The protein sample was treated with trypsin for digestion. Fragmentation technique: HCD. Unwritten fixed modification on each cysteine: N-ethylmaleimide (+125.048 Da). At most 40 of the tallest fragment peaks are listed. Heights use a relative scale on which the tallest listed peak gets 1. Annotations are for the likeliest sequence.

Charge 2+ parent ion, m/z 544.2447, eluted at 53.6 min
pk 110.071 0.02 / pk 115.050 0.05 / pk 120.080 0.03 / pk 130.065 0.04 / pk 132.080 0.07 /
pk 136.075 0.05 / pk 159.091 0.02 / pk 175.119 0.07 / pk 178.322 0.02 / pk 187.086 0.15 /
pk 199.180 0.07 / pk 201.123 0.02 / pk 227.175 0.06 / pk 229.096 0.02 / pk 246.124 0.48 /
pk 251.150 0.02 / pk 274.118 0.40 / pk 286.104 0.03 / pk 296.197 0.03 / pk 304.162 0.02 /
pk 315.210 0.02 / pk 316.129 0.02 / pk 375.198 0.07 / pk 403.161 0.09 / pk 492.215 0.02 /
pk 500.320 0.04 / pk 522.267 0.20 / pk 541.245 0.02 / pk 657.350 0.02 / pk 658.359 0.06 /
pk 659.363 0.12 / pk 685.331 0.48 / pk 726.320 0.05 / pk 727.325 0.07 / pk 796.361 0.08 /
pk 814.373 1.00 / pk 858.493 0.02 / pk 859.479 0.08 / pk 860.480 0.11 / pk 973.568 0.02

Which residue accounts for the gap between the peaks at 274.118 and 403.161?
The two peaks differ by 129.043; this matches glutamate (E), residue mass 129.043.

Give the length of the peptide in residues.
Peptide length = 8 residues.

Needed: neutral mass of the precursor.
Result 1086.475 Da; calc: (m/z − 1.00728) × 2.

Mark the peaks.
y1 175.119
y2 304.162
y3 375.198
y4 522.267
y5 685.331
y6 814.373
b2 274.118
b3 403.161
y6-H2O 796.361
y7-NH3 2+ 492.215
a2 246.124
internal WE 316.129
immonium F 120.080
immonium Y 136.075
immonium W 159.091

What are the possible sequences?
1) SWEYFAER (almost certain, 99%)

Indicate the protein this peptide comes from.
Vacuolar protein sorting-associated protein VPS13 (Rt10032_c01g0159, A0A511K717, Rhodotorula toruloides), residues 393 to 400; number of other genes with the same peptide: 3.

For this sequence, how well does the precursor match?
The calculated m/z comes out at 544.2458, for an error of -2.0 ppm.

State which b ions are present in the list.
b2 and b3.